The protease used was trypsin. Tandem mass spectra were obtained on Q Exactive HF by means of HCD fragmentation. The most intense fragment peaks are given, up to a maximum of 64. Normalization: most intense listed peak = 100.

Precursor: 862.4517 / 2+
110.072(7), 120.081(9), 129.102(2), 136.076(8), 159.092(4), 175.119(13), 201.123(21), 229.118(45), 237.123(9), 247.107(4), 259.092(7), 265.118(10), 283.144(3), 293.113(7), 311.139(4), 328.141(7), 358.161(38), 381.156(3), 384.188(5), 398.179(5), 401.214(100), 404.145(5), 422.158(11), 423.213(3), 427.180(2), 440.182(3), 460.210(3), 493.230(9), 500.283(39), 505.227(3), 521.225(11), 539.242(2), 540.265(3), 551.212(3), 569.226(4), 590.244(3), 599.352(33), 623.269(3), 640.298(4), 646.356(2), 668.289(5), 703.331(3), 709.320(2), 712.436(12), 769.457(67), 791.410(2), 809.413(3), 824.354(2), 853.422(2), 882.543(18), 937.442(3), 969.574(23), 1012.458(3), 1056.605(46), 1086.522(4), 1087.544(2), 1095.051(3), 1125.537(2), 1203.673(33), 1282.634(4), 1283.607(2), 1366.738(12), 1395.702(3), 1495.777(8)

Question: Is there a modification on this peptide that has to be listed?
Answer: No, none to report.

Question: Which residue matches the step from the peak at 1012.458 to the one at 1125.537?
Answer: A residue mass of 113.084, that of leucine or isoleucine (L/I), matches the observed gap of 113.079.

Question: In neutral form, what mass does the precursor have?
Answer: 1722.889 Da, from (m/z − 1.00728) × 2.

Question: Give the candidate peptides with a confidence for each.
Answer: VEEYFSSLGIVVPER
Posterior probability: 99%

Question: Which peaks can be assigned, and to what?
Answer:
y1: 175.119
y3: 401.214
y4: 500.283
y5: 599.352
y6: 712.436
y7: 769.457
y8: 882.543
y9: 969.574
y10: 1056.605
y11: 1203.673
y12: 1366.738
y13: 1495.777
b2: 229.118
b3: 358.161
b4: 521.225
b5: 668.289
b9: 1012.458
b10: 1125.537
y3-NH3: 384.188
b7-H2O: 824.354
a2: 201.123
a4: 493.230
a5: 640.298
int EE: 259.092
int EY-CO: 265.118
int YF-CO: 283.144
int EY: 293.113
int YF: 311.139
int EEY-H2O: 404.145
int EEY: 422.158
int EYF: 440.182
int EEYF: 569.226
immonium F: 120.081
immonium Y: 136.076

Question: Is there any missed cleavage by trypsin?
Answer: Missed cleavages: none.

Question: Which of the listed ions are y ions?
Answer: y1, y3, y4, y5, y6, y7, y8, y9, y10, y11, y12 and y13.